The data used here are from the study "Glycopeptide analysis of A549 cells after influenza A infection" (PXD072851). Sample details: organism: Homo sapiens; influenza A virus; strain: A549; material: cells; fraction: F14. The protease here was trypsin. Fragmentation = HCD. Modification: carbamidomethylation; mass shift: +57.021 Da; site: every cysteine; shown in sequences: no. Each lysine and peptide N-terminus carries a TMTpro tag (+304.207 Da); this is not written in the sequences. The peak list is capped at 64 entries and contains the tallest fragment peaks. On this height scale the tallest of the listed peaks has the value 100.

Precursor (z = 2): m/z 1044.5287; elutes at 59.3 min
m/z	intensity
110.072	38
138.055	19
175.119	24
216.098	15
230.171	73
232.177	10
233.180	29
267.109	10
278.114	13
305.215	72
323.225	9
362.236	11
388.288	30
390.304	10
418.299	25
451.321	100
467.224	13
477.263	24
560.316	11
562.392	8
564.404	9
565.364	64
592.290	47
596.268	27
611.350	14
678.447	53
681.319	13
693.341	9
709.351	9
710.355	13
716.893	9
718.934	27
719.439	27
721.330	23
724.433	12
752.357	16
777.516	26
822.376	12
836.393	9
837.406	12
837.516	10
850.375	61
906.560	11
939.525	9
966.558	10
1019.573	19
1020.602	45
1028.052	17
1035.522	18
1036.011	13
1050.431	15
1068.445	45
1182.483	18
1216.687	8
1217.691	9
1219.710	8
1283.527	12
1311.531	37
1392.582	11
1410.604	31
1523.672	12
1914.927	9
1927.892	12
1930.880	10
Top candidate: GDDEEW[Dioxidation]NEVLNK (0.90)
Mods: dioxidation on W6 | Monoisotopic mass: 2087.0304 Da | Explained intensity: 53% | Precursor neutral mass: 2087.043 Da | Stretches of unproven order: none
Identified fragments: 305.215 -> cleaved tag, 362.236 -> b1, 451.321 -> y1, 477.263 -> b2, 565.364 -> y2, 592.290 -> b3, 678.447 -> y3, 693.341 -> a4, 721.330 -> b4, 777.516 -> y4, 822.376 -> a5, 850.375 -> b5, 906.560 -> y5, 1020.602 -> y6, 1035.522 -> parent-H2O 2+, 1036.011 -> parent-NH3 2+, 1050.431 -> b6-H2O, 1068.445 -> b6, 1182.483 -> b7, 1311.531 -> b8, 1392.582 -> b9-H2O, 1410.604 -> b9, 1523.672 -> b10